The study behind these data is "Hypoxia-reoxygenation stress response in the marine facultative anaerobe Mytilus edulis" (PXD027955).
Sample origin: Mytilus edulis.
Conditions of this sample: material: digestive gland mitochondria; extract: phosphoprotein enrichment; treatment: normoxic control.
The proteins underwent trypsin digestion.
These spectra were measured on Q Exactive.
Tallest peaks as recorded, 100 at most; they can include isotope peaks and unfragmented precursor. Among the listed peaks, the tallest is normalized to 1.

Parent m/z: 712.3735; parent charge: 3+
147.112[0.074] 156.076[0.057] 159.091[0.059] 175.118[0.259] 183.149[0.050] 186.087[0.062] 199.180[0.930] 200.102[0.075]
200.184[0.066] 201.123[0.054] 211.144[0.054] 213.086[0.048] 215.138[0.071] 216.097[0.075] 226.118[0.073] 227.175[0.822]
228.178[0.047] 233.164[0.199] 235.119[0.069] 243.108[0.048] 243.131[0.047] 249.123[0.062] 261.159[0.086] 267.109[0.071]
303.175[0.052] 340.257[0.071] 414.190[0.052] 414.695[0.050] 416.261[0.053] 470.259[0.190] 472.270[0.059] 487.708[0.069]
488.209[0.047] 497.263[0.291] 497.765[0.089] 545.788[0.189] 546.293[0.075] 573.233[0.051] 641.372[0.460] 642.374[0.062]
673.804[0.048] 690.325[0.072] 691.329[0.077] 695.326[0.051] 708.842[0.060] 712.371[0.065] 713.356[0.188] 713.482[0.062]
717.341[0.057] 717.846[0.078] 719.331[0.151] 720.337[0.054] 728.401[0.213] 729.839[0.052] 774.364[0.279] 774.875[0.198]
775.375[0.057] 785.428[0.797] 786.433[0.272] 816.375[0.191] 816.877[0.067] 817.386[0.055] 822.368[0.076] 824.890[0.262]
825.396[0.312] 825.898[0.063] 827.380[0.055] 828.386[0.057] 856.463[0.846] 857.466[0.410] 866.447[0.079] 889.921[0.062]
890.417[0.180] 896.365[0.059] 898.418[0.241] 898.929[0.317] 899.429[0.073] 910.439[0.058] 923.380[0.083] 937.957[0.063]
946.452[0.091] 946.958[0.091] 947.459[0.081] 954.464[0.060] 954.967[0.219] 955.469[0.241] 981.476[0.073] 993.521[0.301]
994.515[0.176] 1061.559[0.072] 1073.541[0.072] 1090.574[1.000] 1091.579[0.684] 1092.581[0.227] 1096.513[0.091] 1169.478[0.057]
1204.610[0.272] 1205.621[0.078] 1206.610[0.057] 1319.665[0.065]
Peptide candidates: {"ILLFTNNDNPHAGSPQLQR": 0.99}
Modifications: none; Molecular formula: C93H147N29O29; Precursor error: +3.1 ppm; Share of listed intensity explained: 74%
Peak annotations: 175.12 [y1] | 199.18 [a2] | 200.18 [a2 iso1] | 216.10 [internal-TN] | 226.12 [internal-PQ] | 227.18 [b2] | 228.18 [b2 iso1] | 233.16 [internal-LF-CO] | 235.12 [internal-PH] | 249.12 [internal-FT] | 261.16 [internal-LF] | 303.18 [y2] | 340.26 [b3] | 416.26 [y3] | 497.26 [y9(2+)] | 497.77 [y9(2+) iso1] | 545.79 [y10(2+)] | 546.29 [y10(2+) iso1] | 641.37 [y5] | 642.37 [y5 iso1] | 708.84 [y13-NH3(2+)] | 712.37 [precursor(3+)] | 717.34 [y13(2+)] | 717.85 [y13(2+) iso1] | 728.40 [y6] | 774.36 [y14(2+)] | 785.43 [y7] | 786.43 [y7 iso1] | 816.38 [y15-NH3(2+)] | 816.88 [y15-NH3(2+) iso1] | 817.39 [y15-NH3(2+) iso2] | 824.89 [y15(2+)] | 825.40 [y15(2+) iso1] | 825.90 [y15(2+) iso2] | 856.46 [y8] | 857.47 [y8 iso1] | 889.92 [y16-NH3(2+)] | 898.42 [y16(2+)] | 946.45 [y17-NH3(2+)] | 946.96 [y17-NH3(2+) iso1] | 947.46 [y17-NH3(2+) iso2] | 954.97 [y17(2+)] | 955.47 [y17(2+) iso1] | 993.52 [y9] | 1073.54 [y10-NH3] | 1090.57 [y10] | 1091.58 [y10 iso1] | 1092.58 [y10 iso2] | 1204.61 [y11] | 1205.62 [y11 iso1]